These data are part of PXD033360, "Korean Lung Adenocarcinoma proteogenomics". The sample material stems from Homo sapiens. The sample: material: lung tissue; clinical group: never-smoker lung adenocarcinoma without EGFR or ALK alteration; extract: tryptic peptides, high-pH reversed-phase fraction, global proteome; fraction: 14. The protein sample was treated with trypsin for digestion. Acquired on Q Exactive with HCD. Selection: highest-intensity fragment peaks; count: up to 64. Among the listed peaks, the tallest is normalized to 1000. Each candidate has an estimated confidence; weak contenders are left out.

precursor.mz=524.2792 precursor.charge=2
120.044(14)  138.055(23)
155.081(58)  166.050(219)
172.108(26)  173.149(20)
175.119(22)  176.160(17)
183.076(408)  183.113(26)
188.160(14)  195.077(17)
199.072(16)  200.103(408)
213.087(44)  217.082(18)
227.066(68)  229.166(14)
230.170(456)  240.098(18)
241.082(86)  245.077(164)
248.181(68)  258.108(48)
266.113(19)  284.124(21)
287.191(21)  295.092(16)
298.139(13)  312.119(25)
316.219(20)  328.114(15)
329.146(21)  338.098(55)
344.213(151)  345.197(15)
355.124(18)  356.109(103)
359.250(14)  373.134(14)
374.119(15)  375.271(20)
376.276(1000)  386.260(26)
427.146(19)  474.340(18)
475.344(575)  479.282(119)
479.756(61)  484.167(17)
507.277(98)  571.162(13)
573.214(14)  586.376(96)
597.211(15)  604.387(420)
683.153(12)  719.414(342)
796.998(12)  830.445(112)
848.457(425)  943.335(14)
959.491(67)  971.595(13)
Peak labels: 172.108 -> a2; 183.076 -> b2-NH3; 200.103 -> b2; 217.082 -> internal-ED-CO; 227.066 -> internal-ED-H2O; 230.170 -> tag ion; 240.098 -> internal-QE-H2O; 245.077 -> internal-ED; 258.108 -> internal-QE; 312.119 -> b3-NH3; 329.146 -> b3; 355.124 -> internal-QED-H2O; 356.109 -> internal-EDE-H2O; 359.250 -> y1-NH3; 373.134 -> internal-QED; 374.119 -> internal-EDE; 376.276 -> y1; 427.146 -> b4-NH3; 475.344 -> y2; 479.756 -> y6-H2O++; 573.214 -> b5; 586.376 -> y3-H2O; 604.387 -> y3; 719.414 -> y4; 830.445 -> y5-H2O; 848.457 -> y5; 959.491 -> y6-NH3
Possible identities:
* AQEDEVK(tmt) | almost certain, 98%
PTMs: a TMT 6/10/11-plex tag on K7 | Intensity explained: 78% | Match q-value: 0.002 | Protein's organism: Homo sapiens | Observed mass: 1046.544 Da | Order not shown by the fragments: A1-Q2